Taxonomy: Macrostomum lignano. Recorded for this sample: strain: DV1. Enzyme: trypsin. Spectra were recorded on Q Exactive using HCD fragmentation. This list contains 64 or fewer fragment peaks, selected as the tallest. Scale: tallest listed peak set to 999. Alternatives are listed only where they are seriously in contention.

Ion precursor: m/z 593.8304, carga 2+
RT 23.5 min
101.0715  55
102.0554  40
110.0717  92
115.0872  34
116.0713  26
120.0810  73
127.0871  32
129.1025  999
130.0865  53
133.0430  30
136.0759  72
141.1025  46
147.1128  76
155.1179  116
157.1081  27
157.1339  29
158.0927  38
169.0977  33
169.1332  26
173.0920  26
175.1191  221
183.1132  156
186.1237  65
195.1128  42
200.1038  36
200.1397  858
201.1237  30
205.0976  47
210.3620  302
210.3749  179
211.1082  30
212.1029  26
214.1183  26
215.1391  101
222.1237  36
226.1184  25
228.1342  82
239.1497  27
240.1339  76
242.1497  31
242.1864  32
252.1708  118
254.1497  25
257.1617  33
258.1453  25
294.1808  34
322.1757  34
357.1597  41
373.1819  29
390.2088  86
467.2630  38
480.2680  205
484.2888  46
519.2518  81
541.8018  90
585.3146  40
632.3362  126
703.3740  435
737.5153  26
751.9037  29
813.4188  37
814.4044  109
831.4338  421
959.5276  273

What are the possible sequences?
- NIKQALENTR [99%]

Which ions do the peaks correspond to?
101.07 [imm. Q]; 102.06 [imm. E]; 157.11 [y1-H2O]; 158.09 [y1-NH3]; 175.12 [y1]; 200.10 [int QA]; 200.14 [a2]; 211.11 [b2-NH3]; 228.13 [b2]; 242.19 [int IK]; 257.16 [int KQ]; 373.18 [y3-NH3]; 390.21 [y3]; 467.26 [b4-NH3]; 480.27 [y8^2]; 484.29 [b4]; 519.25 [y4]; 585.31 [p-NH3^2]; 632.34 [y5]; 703.37 [y6]; 813.42 [y7-H2O]; 814.40 [y7-NH3]; 831.43 [y7]; 959.53 [y8]

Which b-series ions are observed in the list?
b2 and b4.

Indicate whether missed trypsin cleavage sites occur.
1 missed: after K3.